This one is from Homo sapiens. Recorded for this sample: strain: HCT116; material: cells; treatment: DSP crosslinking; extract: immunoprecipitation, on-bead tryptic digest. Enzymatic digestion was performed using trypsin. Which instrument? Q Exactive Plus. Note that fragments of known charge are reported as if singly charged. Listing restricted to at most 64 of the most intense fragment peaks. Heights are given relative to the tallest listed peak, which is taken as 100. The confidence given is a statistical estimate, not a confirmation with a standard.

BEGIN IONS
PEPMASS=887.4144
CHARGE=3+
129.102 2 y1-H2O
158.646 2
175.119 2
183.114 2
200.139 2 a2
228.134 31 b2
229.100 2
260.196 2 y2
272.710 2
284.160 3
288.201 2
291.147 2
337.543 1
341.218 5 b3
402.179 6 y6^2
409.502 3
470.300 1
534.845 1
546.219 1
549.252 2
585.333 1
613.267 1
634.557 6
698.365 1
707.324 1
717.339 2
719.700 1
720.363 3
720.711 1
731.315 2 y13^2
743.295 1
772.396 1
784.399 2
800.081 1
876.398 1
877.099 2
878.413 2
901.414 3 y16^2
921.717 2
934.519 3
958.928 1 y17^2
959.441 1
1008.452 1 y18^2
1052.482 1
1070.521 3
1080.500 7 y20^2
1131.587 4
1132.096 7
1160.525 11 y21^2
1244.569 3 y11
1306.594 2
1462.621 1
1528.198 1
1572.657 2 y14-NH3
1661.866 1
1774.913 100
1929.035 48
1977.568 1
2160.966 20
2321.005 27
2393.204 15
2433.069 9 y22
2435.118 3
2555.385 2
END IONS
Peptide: INIC(+57.02)GSVDIVQC(+57.02)GPSSAVC(+57.02)MHDLK
Est. probability: 90%
Molecular formula: C109H182N32O37S4; Mass error: -0.5 ppm; Intensity explained: 23%; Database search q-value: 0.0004; From protein: Cation-independent mannose-6-phosphate receptor (IGF2R, P11717); Protein positions: 66-89; Measured neutral mass: 2659.221 Da; Residues whose order the peaks leave open: I1-N2, G5-S6, I9-Q11, C12-G13, P14-V18, C19-D22, L23-K24